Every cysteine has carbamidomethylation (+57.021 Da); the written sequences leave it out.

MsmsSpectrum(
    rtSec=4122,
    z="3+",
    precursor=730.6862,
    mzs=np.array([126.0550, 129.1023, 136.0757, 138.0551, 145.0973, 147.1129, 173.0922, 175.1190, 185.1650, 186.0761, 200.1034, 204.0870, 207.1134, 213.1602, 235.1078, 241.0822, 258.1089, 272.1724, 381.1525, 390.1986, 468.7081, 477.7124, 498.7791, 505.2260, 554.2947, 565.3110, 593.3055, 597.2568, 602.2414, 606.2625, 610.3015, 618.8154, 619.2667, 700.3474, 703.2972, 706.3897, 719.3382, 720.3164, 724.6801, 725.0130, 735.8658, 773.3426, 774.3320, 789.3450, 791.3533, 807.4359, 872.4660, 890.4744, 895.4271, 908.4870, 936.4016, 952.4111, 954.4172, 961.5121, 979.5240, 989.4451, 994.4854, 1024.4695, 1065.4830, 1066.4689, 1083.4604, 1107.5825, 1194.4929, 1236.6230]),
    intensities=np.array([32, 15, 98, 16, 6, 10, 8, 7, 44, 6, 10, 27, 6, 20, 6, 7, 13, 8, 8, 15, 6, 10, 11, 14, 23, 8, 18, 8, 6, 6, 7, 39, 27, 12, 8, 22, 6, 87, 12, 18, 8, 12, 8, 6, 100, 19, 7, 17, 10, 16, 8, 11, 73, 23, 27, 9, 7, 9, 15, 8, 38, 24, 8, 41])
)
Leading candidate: IVNEHLTTAQEYATNDNEK
Probability: 0.99
Elemental formula: C92H144N26O36
Theoretical neutral mass: 2189.0237 Da
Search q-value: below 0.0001
Organism: Bombyx mori
Order not shown by the fragments: I1-V2, N3-H5, N17-E18
Fragment assignments:
y_1	147.1129
y_3	390.1986
y_4	505.2260
y_5	619.2667
y_6	720.3164
y_7	791.3533
y_8	954.4172
y_8^2	477.7124
y_9	1083.4604
y_10^2	606.2625
y_17^2	989.4451
b_2	213.1602
b_5	593.3055
b_6	706.3897
b_7	807.4359
b_8	908.4870
b_9	979.5240
b_10	1107.5825
b_10^2	554.2947
b_11	1236.6230
b_11^2	618.8154
b_12^2	700.3474
b_13^2	735.8658
y_1-H2O	129.1023
y_5-NH3	602.2414
y_6-NH3	703.2972
y_7-H2O	773.3426
y_7-NH3	774.3320
y_8-H2O	936.4016
y_8-H2O^2	468.7081
y_10-NH3	1194.4929
y_10-H2O^2	597.2568
b_8-H2O	890.4744
b_9-H2O	961.5121
b_11-NH3^2	610.3015
a_2	185.1650
a_5	565.3110
prec-H2O^3	724.6801
prec-NH3^3	725.0130
int. TA-CO	145.0973
int. TA	173.0922
int. AQ	200.1034
int. YA-CO	207.1134
int. YA	235.1078
int. QE	258.1089
int. NEH	381.1525
imm(Y)	136.0757

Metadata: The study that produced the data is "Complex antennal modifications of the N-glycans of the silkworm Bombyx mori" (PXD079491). Source species: Bombyx mori. Proteins were cut into peptides with trypsin. Note that the data were acquired on Q Exactive HF with HCD fragmentation.